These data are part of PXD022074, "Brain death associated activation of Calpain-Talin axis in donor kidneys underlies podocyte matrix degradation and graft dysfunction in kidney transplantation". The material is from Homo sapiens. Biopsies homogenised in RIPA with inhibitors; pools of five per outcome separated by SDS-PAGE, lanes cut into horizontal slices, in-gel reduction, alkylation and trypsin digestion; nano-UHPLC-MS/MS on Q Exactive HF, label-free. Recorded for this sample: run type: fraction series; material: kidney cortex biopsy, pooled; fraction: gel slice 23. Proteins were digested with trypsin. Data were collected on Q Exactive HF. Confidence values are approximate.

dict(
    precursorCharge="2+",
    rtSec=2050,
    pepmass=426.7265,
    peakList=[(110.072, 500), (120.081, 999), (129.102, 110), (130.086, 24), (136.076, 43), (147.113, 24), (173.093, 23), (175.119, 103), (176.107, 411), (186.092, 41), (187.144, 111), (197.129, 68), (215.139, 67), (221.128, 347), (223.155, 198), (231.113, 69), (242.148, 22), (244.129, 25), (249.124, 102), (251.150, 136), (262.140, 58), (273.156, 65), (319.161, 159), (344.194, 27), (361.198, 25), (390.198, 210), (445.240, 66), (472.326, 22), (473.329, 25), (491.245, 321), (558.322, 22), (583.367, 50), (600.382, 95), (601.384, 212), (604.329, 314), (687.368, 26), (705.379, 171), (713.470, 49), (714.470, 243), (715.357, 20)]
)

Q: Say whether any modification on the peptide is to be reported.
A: Yes, it is modified: formylation on S7.

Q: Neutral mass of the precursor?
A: Applying (m/z − 1.00728) × 2 yields 851.438 Da.

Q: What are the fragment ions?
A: Imm-F at 120.081, y1-H2O at 129.102, y1-NH3 at 130.086, y1 at 147.113, internal TA at 173.093, internal TI-CO at 187.144, internal TI-H2O at 197.129, internal TI at 215.139, a2 at 221.128, b2-H2O at 231.113, y2-H2O at 244.129, b2 at 249.124, y2 at 262.140, y3 at 319.161, b3-H2O at 344.194, y4 at 390.198, b4-H2O at 445.240, y5 at 491.245, y6 at 604.329, y7-H2O at 687.368, y7 at 705.379

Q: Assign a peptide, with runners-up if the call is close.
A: FTITAGS[+27.9949]K
Match confidence: highly likely, 90%

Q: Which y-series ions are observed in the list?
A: y1, y2, y3, y4, y5, y6 and y7.

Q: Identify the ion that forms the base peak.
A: For m/z 120.081, the assignment is Imm-F: the immonium ion of phenylalanine.